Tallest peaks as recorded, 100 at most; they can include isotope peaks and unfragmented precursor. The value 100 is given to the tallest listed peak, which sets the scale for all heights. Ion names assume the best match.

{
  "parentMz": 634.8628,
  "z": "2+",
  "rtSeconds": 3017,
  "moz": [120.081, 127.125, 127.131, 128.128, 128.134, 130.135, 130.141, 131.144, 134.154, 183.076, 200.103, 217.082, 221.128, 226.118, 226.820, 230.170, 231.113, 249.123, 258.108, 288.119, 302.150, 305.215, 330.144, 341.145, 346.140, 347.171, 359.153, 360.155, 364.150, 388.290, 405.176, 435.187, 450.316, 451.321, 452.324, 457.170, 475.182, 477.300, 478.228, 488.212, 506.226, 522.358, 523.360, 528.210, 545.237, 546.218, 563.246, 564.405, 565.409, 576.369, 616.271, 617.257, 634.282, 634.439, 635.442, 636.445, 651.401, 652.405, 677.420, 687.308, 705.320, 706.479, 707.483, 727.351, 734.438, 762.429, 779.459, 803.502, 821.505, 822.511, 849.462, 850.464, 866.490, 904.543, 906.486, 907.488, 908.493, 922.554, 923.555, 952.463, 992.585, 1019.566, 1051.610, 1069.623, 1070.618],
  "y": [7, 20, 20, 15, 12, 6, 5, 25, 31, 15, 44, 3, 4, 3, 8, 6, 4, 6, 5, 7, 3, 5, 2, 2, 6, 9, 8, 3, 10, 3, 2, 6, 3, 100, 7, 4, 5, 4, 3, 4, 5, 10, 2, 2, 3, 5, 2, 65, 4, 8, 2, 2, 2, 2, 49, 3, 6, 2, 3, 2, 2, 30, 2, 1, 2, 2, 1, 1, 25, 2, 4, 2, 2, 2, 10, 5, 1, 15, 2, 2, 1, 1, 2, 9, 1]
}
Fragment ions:
y1 +K[TMTpro]: 451.321
y2 +I: 564.405
y4 +AA: 706.479
y5 +D: 821.505
y6 +T: 922.554
y7 +F: 1069.623
b2 +AQ: 200.103
b3 +F: 347.171
b5 +TD: 563.246
b7 +AA: 705.320
y5-H2O: 803.502
y6-H2O: 904.543
y7-H2O: 1051.610
b2-NH3: 183.076
b3-NH3: 330.144
b5-H2O: 545.237
b5-NH3: 546.218
b6-H2O: 616.271
b6-NH3: 617.257
b7-H2O: 687.308
internal TD: 217.082
internal FT-CO: 221.128
internal FT-H2O: 231.113
internal FT: 249.123
internal DAA: 258.108
internal TDA: 288.119
internal FTD-H2O: 346.140
internal FTD: 364.150
internal FTDA: 435.187
imm F: 120.081
intact tag: 305.215
reporter ion: 127.125
reporter ion: 127.131
reporter ion: 128.128
reporter ion: 128.134
reporter ion: 130.135
reporter ion: 130.141
reporter ion: 131.144
reporter ion: 134.154
y1 iso1: 452.324
y2 iso1: 565.409
y4 iso1: 707.483
y5 iso1: 822.511
y6 iso1: 923.555
y7 iso1: 1070.618
Putative peptide: AQFTDAAIK[TMTpro] (near certain)
Modifications: a TMTpro tag on K9; Molecular formula: C51[13C]7H94N12[15N]2O17; Precursor mass error: +1.1 ppm; Cleavages seen: 6 of 8; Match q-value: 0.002; Residues the ladder does not order: A1-Q2

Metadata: The protein sample was treated with trypsin for digestion. Mass spectrometer used: Orbitrap Fusion Lumos.